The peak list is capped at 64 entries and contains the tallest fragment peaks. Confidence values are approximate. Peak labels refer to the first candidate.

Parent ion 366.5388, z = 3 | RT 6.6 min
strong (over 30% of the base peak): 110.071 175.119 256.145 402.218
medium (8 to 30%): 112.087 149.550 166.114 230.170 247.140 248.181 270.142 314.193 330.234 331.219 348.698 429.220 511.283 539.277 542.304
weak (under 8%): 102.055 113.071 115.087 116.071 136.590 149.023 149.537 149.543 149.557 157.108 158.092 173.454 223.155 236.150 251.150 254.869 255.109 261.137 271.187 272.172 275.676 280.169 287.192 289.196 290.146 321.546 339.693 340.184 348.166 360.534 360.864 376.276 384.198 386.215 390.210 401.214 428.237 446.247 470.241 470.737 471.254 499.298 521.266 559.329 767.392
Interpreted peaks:
175.119	y1 +R
331.219	y2 +R
166.114	y2++
446.247	y3 +D
559.329	y4 +L
280.169	y4++
348.698	y5++ +H
287.192	b1 +[TMT6plex]-G
402.218	b2 +D
539.277	b3 +H
270.142	b3++
767.392	b5 +LD
384.198	b5++
157.108	y1-H2O
158.092	y1-NH3
314.193	y2-NH3
428.237	y3-H2O
429.220	y3-NH3
542.304	y4-NH3
339.693	y5-H2O++
340.184	y5-NH3++
521.266	b3-H2O
261.137	b3-H2O++
511.283	a3
360.534	p-H2O+++
360.864	p-NH3+++
223.155	internal-HL-CO
251.150	internal-HL
110.071	immonium H
112.087	immonium R-NH3
230.170	intact tag
Likeliest peptide: [TMT6plex]-GDHLDRR, probability 99%
Elemental formula: C42[13C]4H77N16[15N]O14
Calculated mass: 1096.5940 Da
Precursor error: +0.5 ppm
Matched intensity: 72%
Bonds covered: 6 of 6
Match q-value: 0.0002
Protein: Protein VAC14 homolog (VAC14, Q08AM6)
Location: 773-779
Protein's organism: Homo sapiens
Order not fixed by the main ion series: none

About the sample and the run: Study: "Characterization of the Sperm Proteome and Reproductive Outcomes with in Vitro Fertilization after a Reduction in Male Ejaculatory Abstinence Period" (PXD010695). Source species: Homo sapiens. Experimental condition: material: sperm from semen; clinical group: normal. Protein digestion was performed with trypsin. The peptide ions were fragmented by HCD; the mass spectrometer was Orbitrap Fusion.